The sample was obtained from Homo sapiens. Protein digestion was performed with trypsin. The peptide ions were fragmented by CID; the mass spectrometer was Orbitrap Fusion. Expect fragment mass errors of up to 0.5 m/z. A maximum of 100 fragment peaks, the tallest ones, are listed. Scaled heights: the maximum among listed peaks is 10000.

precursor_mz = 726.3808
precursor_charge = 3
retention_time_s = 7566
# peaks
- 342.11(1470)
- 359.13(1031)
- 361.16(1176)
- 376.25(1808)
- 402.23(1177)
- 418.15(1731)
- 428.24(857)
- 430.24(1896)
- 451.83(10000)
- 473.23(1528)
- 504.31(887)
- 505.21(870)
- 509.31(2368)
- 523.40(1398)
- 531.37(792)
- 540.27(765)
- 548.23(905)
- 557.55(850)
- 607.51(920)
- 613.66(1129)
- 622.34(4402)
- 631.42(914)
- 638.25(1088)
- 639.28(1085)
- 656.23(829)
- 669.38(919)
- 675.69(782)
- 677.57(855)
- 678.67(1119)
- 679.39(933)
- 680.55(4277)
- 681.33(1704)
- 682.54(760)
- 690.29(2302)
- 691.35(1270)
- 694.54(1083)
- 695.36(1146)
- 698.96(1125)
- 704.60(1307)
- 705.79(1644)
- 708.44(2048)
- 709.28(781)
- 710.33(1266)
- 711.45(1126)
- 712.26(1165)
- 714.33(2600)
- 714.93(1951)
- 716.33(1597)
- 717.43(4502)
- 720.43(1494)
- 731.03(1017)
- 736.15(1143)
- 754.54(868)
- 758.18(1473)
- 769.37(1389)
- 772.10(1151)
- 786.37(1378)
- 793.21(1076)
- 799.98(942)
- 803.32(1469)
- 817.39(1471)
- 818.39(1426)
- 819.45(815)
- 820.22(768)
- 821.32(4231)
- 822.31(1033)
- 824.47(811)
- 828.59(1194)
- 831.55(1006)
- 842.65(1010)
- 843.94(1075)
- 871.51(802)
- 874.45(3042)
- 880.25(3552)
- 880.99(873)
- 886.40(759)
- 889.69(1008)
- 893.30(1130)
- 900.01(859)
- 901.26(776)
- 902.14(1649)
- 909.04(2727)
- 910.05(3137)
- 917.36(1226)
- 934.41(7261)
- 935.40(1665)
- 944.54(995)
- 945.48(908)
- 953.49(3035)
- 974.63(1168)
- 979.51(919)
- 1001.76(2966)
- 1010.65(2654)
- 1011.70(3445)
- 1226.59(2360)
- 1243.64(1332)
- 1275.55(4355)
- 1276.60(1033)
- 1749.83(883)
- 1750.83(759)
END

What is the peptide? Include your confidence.
(+229.16)-EAPYMLPEDVFVERPR
Conf.: 0.99

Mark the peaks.
359.13 = b1, 402.23 = a2 or y6 2+, 428.24 = y3, 430.24 = b2, 451.83 = y7 2+, 509.31 = y8 2+ or b3-H2O, 540.27 = y4-NH3, 622.34 = y10 2+, 638.25 = b9 2+ or y5-H2O, 656.23 = y5, 690.29 = b4, 691.35 = b4 13C, 720.43 = p-H2O 3+, 786.37 = y6-NH3, 803.32 = y6 or b5-H2O, 821.32 = b5, 822.31 = b5 13C, 874.45 = y14 2+, 910.05 = y15 2+, 934.41 = b6, 935.40 = b6 13C, 944.54 = b14-H2O 2+, 953.49 = b14 2+, 1226.59 = y10-NH3, 1243.64 = y10, 1275.55 = b9, 1276.60 = b9 13C, 1749.83 = b13, 1750.83 = b13 13C

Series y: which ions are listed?
y3, y5, y7, y10, y14 and y15.

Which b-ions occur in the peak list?
b1, b2, b4, b5, b6, b9, b13 and b14.